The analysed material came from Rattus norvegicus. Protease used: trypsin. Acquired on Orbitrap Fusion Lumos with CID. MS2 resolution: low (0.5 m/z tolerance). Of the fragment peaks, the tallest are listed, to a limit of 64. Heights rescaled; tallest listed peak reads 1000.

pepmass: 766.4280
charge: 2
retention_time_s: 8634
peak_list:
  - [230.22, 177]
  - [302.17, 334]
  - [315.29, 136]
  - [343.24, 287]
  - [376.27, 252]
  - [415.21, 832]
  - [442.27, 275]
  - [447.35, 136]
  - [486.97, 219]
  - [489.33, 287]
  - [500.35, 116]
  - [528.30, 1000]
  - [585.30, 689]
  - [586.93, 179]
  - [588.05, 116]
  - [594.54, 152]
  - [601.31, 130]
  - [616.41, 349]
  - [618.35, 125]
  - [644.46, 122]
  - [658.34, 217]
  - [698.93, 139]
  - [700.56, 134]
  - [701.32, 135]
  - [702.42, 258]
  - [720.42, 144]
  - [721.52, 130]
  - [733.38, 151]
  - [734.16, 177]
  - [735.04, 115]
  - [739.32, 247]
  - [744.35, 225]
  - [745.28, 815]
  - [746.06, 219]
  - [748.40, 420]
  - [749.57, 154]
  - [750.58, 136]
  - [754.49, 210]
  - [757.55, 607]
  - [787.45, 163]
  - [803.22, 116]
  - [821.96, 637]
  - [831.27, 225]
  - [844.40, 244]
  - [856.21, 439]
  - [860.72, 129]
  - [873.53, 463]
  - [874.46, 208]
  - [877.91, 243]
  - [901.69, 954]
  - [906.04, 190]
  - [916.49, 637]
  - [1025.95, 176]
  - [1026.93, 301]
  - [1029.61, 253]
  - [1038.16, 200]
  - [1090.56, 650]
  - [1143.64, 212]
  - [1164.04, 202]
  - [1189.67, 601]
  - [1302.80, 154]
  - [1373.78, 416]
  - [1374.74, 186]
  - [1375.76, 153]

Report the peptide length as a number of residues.
The peptide has 11 residues.

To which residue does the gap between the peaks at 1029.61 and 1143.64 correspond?
Subtraction gives 114.03, which matches the residue mass of asparagine (N) (114.04).

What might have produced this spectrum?
[+229.1629]-LVSEEEINLTR
Confidence: 0.99

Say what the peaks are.
616.41 y5+ | 745.28 y6+ | 874.46 y7+ | 1090.56 y9+ | 1189.67 y10+ | 343.24 b1+ | 442.27 b2+ | 658.34 b4+ | 787.45 b5+ | 916.49 b6+ | 1029.61 b7+ | 1143.64 b8+ | 315.29 a1+ | 757.55 precursor-H2O++

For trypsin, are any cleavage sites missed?
It has none.

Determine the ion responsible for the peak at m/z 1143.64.
The ion observed at m/z 1143.64 is b8+. It represents the first 8 residues (LVSEEEIN), charge 1+.

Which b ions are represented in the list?
b1, b2, b4, b5, b6, b7 and b8.